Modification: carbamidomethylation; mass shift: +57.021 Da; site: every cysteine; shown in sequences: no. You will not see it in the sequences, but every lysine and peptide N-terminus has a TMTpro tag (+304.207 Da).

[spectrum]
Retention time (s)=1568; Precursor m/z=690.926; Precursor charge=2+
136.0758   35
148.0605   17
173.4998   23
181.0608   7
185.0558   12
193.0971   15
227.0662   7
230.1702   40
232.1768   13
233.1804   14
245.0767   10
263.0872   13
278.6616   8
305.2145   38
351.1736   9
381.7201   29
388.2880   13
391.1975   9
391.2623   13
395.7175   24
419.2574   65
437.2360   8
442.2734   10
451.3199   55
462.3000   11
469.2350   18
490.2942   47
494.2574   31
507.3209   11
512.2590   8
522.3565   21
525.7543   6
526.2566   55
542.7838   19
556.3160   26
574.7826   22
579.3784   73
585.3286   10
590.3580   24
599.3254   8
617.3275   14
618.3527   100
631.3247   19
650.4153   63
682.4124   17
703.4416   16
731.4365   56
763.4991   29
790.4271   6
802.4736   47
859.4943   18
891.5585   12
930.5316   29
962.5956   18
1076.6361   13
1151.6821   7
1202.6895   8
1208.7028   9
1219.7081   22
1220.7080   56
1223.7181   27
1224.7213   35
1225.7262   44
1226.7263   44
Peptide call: NAQLAGAK
Match confidence: 99%
Close rivals: none found
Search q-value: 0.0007 | Protein match: Glutamate carboxypeptidase 2 (Folh1, P70627) | Protein positions: 218-225 | Protein's organism: Rattus norvegicus | Neutral mass: 1379.837 Da | Order not shown by the fragments: none
Peak labels: [(305.2145, "tag ion"), (391.2623, "a1"), (419.2574, "b1"), (451.3199, "y1"), (462.3000, "a2"), (490.2942, "b2"), (522.3565, "y2"), (579.3784, "y3"), (590.3580, "a3"), (618.3527, "b3"), (650.4153, "y4"), (682.4124, "precursor-NH3++"), (703.4416, "a4"), (731.4365, "b4"), (763.4991, "y5"), (802.4736, "b5"), (859.4943, "b6"), (891.5585, "y6"), (930.5316, "b7"), (962.5956, "y7")]

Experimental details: Sample from Rattus norvegicus. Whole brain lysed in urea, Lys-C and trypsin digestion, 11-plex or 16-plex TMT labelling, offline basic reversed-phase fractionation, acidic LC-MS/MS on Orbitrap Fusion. Recorded for this sample: material: whole brain. Cleavage enzyme: trypsin. Instrument: Orbitrap Fusion (fragmentation by HCD).